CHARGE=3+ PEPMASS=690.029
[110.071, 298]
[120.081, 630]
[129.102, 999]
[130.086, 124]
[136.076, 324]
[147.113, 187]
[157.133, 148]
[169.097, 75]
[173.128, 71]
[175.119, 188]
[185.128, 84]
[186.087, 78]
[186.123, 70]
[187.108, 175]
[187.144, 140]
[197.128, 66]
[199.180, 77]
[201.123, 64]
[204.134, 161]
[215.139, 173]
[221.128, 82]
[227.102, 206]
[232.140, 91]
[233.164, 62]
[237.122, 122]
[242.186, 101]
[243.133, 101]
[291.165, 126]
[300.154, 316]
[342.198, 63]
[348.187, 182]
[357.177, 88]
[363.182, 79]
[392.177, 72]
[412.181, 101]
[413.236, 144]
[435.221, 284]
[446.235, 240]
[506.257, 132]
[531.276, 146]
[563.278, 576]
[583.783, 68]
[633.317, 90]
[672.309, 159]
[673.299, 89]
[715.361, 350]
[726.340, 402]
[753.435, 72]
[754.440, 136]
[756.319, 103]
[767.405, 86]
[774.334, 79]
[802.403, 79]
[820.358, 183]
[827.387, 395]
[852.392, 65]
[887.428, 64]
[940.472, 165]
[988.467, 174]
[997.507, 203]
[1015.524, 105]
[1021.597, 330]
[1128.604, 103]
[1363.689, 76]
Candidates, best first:
1. KLPEGQNFTLLTYGASGSGK (99%)
Formula: C92H146N24O30
Monoisotopic mass: 2067.0637 Da
Share of listed intensity explained: 57%
Bonds covered: 13 of 19
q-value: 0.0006
Observed mass: 2067.065 Da
What each peak is:
129.102	y(1)-H2O
120.081	F immonium
563.278	y(7)
726.340	y(8)
827.387	y(9)
136.076	Y immonium
435.221	y(5)
227.102	PE internal
997.507	b(9)-H2O
147.113	y(1)
348.187	y(4)
187.108	y(2)-NH3
215.139	TL internal
940.472	y(10)
204.134	y(2)
187.144	TL-CO internal
506.257	y(6)
291.165	y(3)
130.086	y(1)-NH3
1015.524	b(9)
1128.604	b(10)
412.181	PEGQ internal
242.186	b(2)
767.405	b(7)
186.087	GQ internal
186.123	y(2)-H2O
197.128	TL-H2O internal

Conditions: Species listed for the study: Spodoptera frugiperda and Trichoplusia ni. Sample details: strain: Sf21; material: cells; extract: tryptic peptides, high pH reversed-phase prefractionated; method: MaxQuant Andromeda peak list, HCD FTMS. Peptides were produced with trypsin as the protease. The peak lists were processed by MaxQuant, which moves fragments of known charge to their 1+ m/z.